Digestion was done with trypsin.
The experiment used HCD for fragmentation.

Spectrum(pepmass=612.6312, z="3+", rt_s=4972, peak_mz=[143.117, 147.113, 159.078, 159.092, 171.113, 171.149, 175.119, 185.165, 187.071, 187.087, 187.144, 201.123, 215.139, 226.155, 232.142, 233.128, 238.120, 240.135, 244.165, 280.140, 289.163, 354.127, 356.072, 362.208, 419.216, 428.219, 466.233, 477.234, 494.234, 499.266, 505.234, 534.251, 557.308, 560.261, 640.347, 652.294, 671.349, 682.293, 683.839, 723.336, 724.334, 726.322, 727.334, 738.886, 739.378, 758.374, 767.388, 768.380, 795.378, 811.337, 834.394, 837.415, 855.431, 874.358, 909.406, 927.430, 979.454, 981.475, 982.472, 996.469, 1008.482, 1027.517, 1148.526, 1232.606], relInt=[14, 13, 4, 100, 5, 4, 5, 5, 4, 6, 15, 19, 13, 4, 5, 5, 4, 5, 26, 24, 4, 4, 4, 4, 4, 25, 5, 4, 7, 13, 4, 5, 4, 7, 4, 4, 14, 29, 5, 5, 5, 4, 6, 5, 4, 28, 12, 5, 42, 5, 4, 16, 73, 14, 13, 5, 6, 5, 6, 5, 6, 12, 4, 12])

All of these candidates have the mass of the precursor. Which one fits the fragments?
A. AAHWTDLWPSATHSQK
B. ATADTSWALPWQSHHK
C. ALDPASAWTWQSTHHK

A, AAHWTDLWPSATHSQK.

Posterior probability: 99%
Fragment annotation: 159.092 Imm-W, 855.431 y8, 795.378 b7, 682.293 b6, 758.374 y7, 428.219 y8^2, 280.140 b3, 837.415 y8-H2O, 671.349 y6, 147.113 y1, 499.266 y4, 767.388 a7, 494.234 internal-PSATH, 362.208 y3, 159.078 internal-SA, 419.216 y8-H2O^2